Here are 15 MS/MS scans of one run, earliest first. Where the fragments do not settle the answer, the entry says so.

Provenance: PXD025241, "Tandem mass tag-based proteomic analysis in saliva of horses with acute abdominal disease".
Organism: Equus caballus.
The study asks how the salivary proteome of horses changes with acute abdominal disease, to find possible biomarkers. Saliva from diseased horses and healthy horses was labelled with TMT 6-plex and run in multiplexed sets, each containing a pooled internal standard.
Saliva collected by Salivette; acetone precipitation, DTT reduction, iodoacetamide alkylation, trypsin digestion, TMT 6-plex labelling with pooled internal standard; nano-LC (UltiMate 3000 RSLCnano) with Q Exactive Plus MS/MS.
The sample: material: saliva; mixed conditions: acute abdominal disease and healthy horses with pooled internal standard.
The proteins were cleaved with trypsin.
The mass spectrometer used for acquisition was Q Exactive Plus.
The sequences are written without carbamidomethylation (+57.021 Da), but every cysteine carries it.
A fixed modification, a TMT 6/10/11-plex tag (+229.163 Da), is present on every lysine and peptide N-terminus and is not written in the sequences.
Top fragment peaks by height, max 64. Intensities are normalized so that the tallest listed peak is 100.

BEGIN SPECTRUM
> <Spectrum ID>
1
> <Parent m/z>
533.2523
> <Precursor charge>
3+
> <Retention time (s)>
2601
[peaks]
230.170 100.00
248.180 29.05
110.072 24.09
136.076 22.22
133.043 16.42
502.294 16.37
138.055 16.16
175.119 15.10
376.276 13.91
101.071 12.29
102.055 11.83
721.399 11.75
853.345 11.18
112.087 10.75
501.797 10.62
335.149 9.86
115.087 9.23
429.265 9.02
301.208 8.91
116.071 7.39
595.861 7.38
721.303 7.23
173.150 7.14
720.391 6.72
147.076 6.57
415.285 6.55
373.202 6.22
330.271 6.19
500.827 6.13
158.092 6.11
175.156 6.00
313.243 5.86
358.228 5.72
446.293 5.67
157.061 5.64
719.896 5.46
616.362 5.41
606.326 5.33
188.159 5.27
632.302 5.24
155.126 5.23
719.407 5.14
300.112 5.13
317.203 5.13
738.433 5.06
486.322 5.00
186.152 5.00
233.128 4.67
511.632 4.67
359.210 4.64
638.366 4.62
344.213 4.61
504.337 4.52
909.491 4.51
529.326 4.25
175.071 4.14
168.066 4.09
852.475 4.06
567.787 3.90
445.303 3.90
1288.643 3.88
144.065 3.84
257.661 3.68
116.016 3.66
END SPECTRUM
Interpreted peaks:
mz,ion
102.055,immonium E
112.087,immonium R-NH3
133.043,immonium C(cam)
136.076,immonium Y
158.092,y1-NH3
175.119,y1
230.170,whole tag
335.149,y2
358.228,b2
373.202,b5++
429.265,b3
632.302,b9++
853.345,y6
Sequence: GAACRPYEECR 85%
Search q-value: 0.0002; Termini: one end was not made by the enzyme

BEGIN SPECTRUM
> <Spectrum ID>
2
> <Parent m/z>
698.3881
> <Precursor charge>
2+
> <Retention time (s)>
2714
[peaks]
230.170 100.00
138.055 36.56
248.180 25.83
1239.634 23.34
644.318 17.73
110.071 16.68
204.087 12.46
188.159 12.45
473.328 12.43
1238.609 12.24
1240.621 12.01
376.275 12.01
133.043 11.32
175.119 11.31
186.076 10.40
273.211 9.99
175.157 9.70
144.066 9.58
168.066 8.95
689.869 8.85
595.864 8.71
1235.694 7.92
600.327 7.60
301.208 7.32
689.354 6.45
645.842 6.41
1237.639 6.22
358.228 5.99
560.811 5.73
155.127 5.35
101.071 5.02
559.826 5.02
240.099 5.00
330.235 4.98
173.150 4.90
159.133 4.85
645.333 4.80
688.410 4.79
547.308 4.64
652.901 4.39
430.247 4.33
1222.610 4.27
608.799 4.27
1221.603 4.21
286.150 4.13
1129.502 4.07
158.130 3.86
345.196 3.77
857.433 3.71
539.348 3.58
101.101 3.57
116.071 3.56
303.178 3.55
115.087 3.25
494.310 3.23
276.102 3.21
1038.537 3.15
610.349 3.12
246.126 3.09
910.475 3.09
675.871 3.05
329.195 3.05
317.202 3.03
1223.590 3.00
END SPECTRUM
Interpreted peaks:
mz,ion
101.071,immonium Q
230.170,whole tag
330.235,a1
358.228,b1
376.275,y1
539.348,y2
600.327,b3
689.869,parent-NH3++
857.433,b5
910.475,y5
1038.537,y6
Sequence: QQNQEYK 70%

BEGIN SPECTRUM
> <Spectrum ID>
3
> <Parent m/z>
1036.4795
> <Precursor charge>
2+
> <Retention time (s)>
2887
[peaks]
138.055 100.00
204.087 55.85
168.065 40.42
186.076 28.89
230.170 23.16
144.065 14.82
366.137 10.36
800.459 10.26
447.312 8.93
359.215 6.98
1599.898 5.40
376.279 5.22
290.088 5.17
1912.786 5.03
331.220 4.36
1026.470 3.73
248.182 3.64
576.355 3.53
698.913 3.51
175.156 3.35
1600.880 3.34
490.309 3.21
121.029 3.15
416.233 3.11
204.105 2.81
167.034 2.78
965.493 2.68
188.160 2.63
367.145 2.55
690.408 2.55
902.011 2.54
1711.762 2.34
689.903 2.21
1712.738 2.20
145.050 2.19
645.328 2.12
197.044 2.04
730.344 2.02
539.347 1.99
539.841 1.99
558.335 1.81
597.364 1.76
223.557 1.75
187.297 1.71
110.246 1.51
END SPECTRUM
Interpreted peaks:
mz,ion
230.170,whole tag
331.220,a1
359.215,b1
376.279,y1
416.233,b2
447.312,y2
558.335,y3-H2O
576.355,y3
730.344,b5
965.493,y6
1026.470,parent-H2O++
1711.762,y13
Sequence: EGPCGSQCTCQEAK isolated at M+2 90%
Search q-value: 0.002

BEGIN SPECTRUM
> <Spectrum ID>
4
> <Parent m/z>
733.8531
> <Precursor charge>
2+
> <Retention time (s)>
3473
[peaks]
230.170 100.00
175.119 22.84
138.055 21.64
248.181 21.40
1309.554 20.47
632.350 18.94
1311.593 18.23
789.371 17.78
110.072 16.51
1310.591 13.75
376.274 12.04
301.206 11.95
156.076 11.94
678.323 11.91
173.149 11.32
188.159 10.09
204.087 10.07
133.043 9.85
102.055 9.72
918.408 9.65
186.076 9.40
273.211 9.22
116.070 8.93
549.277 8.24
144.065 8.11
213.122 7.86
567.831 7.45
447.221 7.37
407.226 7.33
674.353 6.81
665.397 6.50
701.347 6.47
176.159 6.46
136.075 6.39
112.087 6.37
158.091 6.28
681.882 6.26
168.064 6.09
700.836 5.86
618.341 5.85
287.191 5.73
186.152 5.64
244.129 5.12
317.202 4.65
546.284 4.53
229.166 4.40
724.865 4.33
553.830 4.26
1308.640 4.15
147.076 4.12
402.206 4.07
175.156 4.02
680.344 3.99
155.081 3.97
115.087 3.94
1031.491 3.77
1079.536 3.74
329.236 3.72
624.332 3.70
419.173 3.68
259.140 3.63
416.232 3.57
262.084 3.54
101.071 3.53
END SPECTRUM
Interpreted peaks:
mz,ion
101.071,immonium Q
102.055,immonium E
112.087,immonium R-NH3
133.043,immonium C(cam)
158.091,y1-NH3
175.119,y1
230.170,whole tag
259.140,y2-NH3
287.191,b1
419.173,y3-NH3
447.221,b2
546.284,b3
549.277,y4
674.353,b4
678.323,y5
789.371,b5
918.408,b6
1031.491,b7
Sequence: GCVQDELCTR 75%

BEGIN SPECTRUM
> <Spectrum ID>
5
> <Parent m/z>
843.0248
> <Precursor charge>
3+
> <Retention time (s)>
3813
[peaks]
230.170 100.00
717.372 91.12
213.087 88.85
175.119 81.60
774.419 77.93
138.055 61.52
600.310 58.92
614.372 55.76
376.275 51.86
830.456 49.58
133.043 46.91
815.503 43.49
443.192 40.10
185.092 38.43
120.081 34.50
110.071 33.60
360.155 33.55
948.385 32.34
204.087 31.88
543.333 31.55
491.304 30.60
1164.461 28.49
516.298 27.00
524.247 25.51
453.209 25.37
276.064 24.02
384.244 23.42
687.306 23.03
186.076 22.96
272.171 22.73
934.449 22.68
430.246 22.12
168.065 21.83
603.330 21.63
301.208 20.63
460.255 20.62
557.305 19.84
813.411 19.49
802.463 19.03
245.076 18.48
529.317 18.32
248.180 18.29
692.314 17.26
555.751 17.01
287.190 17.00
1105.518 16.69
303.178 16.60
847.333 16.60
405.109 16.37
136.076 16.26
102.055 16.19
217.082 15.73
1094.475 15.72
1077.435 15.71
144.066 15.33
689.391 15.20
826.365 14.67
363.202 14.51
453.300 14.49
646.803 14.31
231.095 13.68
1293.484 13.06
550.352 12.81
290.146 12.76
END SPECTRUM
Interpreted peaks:
mz,ion
102.055,immonium E
133.043,immonium C(cam)
136.076,immonium Y
175.119,y1
230.170,whole tag
290.146,y2
301.208,b1
405.109,int(CDE)
453.209,y3
516.298,b3
524.247,y4
603.330,b4
687.306,y5
717.372,b5
802.463,a6
830.456,b6
847.333,y6
948.385,y7
1077.435,y8
1105.518,b8
1164.461,y9
Sequence: ASQSNICDEESETCYAYDR 99%
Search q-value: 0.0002; Termini: one end was not made by the enzyme

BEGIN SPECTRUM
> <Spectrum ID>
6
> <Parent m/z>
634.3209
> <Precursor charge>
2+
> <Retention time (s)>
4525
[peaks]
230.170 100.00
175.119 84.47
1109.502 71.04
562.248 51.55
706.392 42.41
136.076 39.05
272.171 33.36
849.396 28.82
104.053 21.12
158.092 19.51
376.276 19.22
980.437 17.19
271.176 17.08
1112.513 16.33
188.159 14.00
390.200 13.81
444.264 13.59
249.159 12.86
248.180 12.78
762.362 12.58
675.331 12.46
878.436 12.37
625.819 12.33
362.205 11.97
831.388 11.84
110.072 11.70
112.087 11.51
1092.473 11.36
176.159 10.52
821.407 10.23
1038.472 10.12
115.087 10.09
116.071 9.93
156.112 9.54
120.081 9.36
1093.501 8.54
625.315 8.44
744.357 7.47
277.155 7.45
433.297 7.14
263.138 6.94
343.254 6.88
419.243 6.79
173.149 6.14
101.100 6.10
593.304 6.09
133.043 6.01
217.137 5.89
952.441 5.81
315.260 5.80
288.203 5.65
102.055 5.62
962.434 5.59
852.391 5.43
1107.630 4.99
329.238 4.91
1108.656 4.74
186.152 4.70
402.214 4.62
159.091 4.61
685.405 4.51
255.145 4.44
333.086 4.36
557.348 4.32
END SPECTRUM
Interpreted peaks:
mz,ion
104.053,immonium M
112.087,immonium R-NH3
158.092,y1-NH3
175.119,y1
230.170,whole tag
271.176,y2-NH3
288.203,y2
402.214,y3-NH3
419.243,y3
593.304,y5
625.315,parent-H2O++
625.819,parent-H2O++ iso1
675.331,b4
744.357,b5-H2O
762.362,b5
831.388,b6-H2O
849.396,b6
952.441,a7
962.434,b7-H2O
980.437,b7
Sequence: N[Deamidated]QAMSSMIR 75%; else NQ[Deamidated]AMSSMIR 15%

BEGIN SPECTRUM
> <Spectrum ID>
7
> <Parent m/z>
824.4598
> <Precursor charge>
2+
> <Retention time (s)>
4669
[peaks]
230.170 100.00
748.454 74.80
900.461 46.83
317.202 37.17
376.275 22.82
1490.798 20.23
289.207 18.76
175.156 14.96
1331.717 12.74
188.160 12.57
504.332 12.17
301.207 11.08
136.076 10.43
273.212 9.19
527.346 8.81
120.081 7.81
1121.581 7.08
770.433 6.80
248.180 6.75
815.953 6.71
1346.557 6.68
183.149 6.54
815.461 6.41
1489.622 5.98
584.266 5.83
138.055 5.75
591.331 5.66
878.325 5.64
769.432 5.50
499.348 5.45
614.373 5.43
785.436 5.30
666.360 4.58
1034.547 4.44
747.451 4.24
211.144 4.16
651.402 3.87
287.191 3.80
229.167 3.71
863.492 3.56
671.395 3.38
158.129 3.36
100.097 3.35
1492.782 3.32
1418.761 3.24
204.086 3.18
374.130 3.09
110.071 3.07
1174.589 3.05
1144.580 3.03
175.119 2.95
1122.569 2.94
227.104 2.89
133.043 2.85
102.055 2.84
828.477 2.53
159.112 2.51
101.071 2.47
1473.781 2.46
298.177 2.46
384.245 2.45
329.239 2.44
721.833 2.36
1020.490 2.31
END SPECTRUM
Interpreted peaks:
mz,ion
101.071,immonium Q
120.081,immonium F
183.149,int(PL-CO)
211.144,int(PL)
230.170,whole tag
289.207,a1
298.177,int(PLS)
317.202,b1
374.130,int(SGND)
376.275,y1
499.348,a3
504.332,y2
527.346,b3
584.266,int(PLSGND)
614.373,b4
651.402,y3
666.360,y10++
671.395,b5
748.454,y4
785.436,b6
815.461,parent-H2O++
815.953,parent-NH3++
863.492,y5
900.461,b7
1034.547,y7
1121.581,y8
1144.580,b9
1331.717,y10
Sequence: SPLSGNDPFQK 99%
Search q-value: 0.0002; Termini: one end was not made by the enzyme

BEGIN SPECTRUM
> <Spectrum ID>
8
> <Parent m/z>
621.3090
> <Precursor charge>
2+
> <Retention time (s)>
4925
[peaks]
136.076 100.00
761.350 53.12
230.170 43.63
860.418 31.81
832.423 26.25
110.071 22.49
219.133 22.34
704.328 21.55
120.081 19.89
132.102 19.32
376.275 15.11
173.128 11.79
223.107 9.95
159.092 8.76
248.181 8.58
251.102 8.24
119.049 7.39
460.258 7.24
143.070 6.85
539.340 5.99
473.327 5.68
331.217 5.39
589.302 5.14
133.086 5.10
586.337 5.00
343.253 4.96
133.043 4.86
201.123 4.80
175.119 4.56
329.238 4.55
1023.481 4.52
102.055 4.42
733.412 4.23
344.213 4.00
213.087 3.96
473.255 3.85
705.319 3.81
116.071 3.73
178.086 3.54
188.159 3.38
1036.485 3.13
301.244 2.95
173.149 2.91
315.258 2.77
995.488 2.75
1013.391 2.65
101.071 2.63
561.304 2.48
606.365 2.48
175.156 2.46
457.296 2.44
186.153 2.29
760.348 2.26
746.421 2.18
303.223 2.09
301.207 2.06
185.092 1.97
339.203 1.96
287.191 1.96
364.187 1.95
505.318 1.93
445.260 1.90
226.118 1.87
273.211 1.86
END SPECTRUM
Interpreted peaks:
mz,ion
102.055,immonium E
132.102,y1
136.076,immonium Y
201.123,y2-H2O
219.133,y2
223.107,int(YS-CO)
230.170,whole tag
251.102,int(YS)
303.223,a1
331.217,b1
364.187,y3-H2O
460.258,b2
561.304,a3
589.302,b3
704.328,b4
761.350,b5
832.423,a6
860.418,b6
995.488,a7
1023.481,b7
Sequence: TEEDGVYSL 99%
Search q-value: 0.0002; Termini: one end was not made by the enzyme

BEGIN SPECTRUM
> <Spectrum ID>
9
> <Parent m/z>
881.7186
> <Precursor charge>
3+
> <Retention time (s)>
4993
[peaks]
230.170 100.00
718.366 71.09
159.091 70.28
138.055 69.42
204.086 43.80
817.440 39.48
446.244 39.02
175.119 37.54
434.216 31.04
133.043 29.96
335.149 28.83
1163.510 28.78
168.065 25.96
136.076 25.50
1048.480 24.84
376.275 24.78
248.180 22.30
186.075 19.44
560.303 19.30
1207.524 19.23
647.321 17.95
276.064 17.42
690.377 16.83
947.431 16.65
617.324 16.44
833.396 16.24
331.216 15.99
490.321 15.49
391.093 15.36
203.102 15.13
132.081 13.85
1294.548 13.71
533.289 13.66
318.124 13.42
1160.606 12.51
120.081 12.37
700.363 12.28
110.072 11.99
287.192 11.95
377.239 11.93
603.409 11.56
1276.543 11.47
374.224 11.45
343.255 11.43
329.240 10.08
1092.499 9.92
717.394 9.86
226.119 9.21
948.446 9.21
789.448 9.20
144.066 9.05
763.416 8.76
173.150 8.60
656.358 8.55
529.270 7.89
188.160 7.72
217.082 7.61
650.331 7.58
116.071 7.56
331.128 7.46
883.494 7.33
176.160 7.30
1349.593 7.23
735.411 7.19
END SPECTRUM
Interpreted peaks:
mz,ion
133.043,immonium C(cam)
159.091,immonium W
175.119,y1
217.082,int(DT)
230.170,whole tag
276.064,int(CD)
287.192,b1
318.124,y2-NH3
335.149,y2
374.224,b2
391.093,int(CDD)
434.216,y3
533.289,y4
560.303,b3
617.324,b4
647.321,y5
690.377,a5
700.363,b5-H2O
718.366,b5
789.448,a6
817.440,b6
833.396,y7
947.431,y8
1048.480,y9
1092.499,b8
1163.510,y10
1207.524,b9
1276.543,b10-H2O
1294.548,b10
1349.593,y11
Sequence: GSWGTVCDDSWDTNDANVVCR 75%

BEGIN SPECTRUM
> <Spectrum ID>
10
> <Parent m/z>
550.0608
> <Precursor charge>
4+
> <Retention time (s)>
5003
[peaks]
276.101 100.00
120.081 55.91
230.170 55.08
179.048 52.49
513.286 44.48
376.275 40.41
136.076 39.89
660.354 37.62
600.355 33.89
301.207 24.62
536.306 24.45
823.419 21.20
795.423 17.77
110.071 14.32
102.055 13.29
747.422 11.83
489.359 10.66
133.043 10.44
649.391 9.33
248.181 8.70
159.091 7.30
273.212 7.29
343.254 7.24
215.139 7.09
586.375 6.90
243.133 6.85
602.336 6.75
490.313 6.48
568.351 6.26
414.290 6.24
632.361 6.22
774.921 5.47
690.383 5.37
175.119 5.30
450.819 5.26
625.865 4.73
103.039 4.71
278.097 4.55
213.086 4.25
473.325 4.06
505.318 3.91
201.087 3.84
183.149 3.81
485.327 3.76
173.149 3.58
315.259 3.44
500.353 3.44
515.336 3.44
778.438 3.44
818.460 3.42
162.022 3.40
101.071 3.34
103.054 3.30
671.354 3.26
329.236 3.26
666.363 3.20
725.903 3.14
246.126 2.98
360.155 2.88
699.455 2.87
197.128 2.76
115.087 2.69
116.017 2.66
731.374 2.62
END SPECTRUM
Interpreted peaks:
mz,ion
102.055,immonium E
120.081,immonium F
133.043,immonium C(cam)
230.170,whole tag
315.259,a1
343.254,b1
376.275,y1
414.290,b2
485.327,b3
536.306,y2
568.351,y5++
600.355,b4
602.336,int(EDK)
625.865,y6++
632.361,y3-NH3
649.391,y3
690.383,y7++
725.903,y8++
731.374,int(EDKE)
747.422,b5
774.921,b10++
778.438,y4
818.460,b6
Sequence: LAADFAEDKEICK 99%
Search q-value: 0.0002; Termini: one end was not made by the enzyme

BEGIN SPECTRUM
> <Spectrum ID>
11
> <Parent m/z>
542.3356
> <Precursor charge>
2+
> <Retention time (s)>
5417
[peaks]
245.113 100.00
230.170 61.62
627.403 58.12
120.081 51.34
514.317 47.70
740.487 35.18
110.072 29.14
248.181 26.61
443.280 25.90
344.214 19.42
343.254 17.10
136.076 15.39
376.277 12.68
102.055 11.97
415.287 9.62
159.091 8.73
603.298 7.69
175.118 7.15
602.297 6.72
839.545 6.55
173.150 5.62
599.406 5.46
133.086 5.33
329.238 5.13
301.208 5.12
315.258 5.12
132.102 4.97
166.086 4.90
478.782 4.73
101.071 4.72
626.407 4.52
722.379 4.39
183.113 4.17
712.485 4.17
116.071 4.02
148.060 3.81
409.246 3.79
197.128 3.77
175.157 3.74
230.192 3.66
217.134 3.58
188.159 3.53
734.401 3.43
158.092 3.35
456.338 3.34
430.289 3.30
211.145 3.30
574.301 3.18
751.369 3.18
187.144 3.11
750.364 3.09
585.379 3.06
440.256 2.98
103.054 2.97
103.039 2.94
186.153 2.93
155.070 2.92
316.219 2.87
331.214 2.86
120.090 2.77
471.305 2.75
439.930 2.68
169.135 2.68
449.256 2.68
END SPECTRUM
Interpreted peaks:
mz,ion
102.055,immonium E
148.060,y1
169.135,int(VP-CO)
197.128,int(VP)
230.170,whole tag
245.113,y2
316.219,a1
344.214,b1
415.287,a2
443.280,b2
514.317,b3
599.406,a4
627.403,b4
740.487,b5
839.545,b6
Sequence: NVAILVPE 99%
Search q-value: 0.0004; Termini: one end was not made by the enzyme

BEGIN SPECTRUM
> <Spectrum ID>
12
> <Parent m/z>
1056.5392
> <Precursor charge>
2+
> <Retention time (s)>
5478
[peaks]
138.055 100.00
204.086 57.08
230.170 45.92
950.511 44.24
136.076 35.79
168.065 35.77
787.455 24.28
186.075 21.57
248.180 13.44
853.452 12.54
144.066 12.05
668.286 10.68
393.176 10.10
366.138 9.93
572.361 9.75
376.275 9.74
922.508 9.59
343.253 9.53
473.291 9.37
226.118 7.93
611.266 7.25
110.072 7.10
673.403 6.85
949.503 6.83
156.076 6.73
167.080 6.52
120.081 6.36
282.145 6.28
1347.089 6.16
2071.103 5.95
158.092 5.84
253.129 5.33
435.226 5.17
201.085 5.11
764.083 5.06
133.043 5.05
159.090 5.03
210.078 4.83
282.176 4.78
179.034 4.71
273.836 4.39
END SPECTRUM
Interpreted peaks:
mz,ion
136.076,immonium Y
230.170,whole tag
282.145,int(PPS)
435.226,int(GLYT)
473.291,b3
572.361,b4
611.266,int(PPSEAE)
673.403,b5
787.455,b6
950.511,b7
Sequence: SGVVTNYPPSEAEGLYTV 70%

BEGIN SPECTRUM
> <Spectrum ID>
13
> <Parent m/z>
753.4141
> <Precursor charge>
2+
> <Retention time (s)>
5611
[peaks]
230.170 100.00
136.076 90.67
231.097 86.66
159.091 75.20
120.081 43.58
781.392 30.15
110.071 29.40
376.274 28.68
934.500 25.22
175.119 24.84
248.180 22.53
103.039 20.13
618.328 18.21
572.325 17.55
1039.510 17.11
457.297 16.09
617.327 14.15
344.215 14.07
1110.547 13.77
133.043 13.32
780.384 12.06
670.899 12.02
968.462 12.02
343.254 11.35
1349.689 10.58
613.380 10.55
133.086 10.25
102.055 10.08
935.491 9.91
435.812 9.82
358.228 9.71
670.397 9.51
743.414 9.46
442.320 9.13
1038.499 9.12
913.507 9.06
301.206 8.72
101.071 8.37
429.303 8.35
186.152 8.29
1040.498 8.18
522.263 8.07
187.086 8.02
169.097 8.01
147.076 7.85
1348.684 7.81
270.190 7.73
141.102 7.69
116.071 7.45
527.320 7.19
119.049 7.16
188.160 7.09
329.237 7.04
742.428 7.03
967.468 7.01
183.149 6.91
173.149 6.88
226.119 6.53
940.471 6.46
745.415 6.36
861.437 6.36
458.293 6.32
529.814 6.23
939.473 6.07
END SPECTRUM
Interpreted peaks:
mz,ion
102.055,immonium E
120.081,immonium F
175.119,y1
230.170,whole tag
344.215,b1
429.303,a2
457.297,b2
522.263,y4
572.325,b3
742.428,b5
934.500,y8
Sequence: NIN[Deamidated]GIIEAFER 65%

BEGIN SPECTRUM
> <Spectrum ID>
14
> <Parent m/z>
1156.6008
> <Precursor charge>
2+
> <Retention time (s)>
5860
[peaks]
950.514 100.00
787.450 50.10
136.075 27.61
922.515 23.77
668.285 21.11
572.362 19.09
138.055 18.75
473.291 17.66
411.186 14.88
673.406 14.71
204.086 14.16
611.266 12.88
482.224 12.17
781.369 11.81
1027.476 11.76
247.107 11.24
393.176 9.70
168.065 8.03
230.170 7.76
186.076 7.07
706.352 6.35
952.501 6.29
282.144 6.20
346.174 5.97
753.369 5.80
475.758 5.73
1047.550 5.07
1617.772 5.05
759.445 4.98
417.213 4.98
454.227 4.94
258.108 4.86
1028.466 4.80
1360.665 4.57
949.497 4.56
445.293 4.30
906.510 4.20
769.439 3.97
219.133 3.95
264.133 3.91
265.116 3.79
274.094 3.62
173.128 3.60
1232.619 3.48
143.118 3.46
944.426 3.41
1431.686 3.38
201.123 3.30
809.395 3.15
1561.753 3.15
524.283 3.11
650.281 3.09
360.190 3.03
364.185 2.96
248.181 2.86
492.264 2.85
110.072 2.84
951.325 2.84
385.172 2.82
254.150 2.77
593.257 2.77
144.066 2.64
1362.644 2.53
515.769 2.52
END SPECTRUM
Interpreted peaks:
mz,ion
136.075,immonium Y
201.123,y2-H2O
219.133,y2
230.170,whole tag
247.107,int(YT-H2O)
258.108,int(AEG)
264.133,int(PPS-H2O)
265.116,int(YT)
282.144,int(PPS)
346.174,int(YTV-H2O)
364.185,int(YTV)
385.172,int(PSEA)
411.186,int(PPSE)
445.293,a3
473.291,b3
482.224,int(PPSEA)
572.362,b4
611.266,int(PPSEAE)
673.406,b5
769.439,b6-H2O
787.450,b6
922.515,a7
950.514,b7
952.501,y9
1047.550,b8
1617.772,b14
Sequence: SGVVTNYPPSEAEGLYTVIS 90%
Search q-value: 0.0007; Termini: one end was not made by the enzyme

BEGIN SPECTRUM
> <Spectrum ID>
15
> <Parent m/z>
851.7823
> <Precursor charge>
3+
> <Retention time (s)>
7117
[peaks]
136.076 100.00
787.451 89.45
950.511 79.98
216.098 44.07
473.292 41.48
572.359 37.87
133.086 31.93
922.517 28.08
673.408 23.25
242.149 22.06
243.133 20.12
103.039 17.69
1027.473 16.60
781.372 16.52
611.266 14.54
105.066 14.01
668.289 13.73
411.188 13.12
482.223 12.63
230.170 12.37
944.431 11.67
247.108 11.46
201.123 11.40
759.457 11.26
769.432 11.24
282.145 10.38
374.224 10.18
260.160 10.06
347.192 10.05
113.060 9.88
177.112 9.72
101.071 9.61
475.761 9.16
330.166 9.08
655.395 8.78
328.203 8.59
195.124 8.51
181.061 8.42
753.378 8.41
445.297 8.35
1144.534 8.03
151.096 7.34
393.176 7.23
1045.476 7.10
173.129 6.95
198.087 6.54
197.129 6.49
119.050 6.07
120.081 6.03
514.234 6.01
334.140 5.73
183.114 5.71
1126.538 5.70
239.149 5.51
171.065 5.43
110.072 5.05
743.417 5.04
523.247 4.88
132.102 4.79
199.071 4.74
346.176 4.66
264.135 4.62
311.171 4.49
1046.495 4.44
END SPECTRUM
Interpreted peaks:
mz,ion
101.071,immonium Q
132.102,y1
136.076,immonium Y
173.129,int(VT-CO)
183.114,int(VT-H2O)
198.087,int(TN-H2O)
201.123,int(VT)
216.098,int(TN)
230.170,whole tag
242.149,y2-H2O
243.133,y2-NH3
260.160,y2
264.135,int(PPS-H2O)
282.145,int(PPS)
330.166,y3-NH3
347.192,y3
374.224,b2
411.188,int(PPSE)
445.297,a3
473.292,b3
482.223,int(PPSEA)
572.359,b4
611.266,int(PPSEAE)
655.395,b5-H2O
673.408,b5
759.457,a6
769.432,b6-H2O
787.451,b6
922.517,a7
950.511,b7
Sequence: SGVVTNYPPSEAEGLYTVISQL 90%
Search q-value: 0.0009; Termini: one end was not made by the enzyme